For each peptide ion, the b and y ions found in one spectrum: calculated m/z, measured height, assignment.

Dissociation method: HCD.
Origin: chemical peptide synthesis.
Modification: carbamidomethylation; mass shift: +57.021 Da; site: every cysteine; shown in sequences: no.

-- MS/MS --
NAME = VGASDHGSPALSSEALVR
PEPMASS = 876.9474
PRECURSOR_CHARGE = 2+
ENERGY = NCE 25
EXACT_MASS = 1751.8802
Ion m/z;Relative;ion
175.119;120;y1
430.193;40;b5
458.309;150;y4
567.252;450;b6
624.274;200;b7
662.354;689;y13^2
674.383;40;y6
711.306;719;b8
719.868;160;y14^2
761.415;180;y7
763.384;220;y15^2
789.892;30;b17^2
798.902;230;y16^2
827.413;270;y17^2
874.499;80;y8
879.396;100;b10
992.480;130;b11
1042.589;999;y10
1079.512;40;b12
1129.621;300;y11
1186.643;669;y12
1295.586;90;b14
1323.702;130;y13
1479.707;30;b16
1578.776;90;b17

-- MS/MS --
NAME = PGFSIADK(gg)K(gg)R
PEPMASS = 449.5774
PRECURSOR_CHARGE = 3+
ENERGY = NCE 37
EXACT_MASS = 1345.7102
Ion m/z;Relative;ion
155.081;969;b2
175.119;719;y1
302.150;360;b3
389.182;619;b4
417.257;500;y2
502.266;120;b5
659.395;549;y3
774.422;589;y4
845.459;999;y5
958.543;130;y6
1045.575;150;y7

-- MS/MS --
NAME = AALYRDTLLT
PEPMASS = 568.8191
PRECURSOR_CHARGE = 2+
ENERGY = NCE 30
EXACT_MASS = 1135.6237
Ion m/z;Relative;ion
120.066;330;y1
143.081;80;b2
233.150;240;y2
256.166;40;b3
396.206;60;b7^2
452.748;30;b8^2
575.330;30;b5
690.357;30;b6
718.409;40;y6
791.405;260;b7
881.473;110;y7
904.489;999;b8
994.557;80;y8
1017.573;270;b9

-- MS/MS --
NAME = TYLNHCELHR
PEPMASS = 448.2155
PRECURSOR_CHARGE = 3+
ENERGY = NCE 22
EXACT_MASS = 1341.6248
Ion m/z;Relative;ion
175.119;20;y1
265.118;120;b2
312.178;20;y2
357.671;10;y5^2
425.262;20;y3
426.201;80;y6^2
483.222;170;y7^2
539.764;999;y8^2
554.305;20;y4
621.296;220;y9^2
714.335;30;y5
851.394;20;y6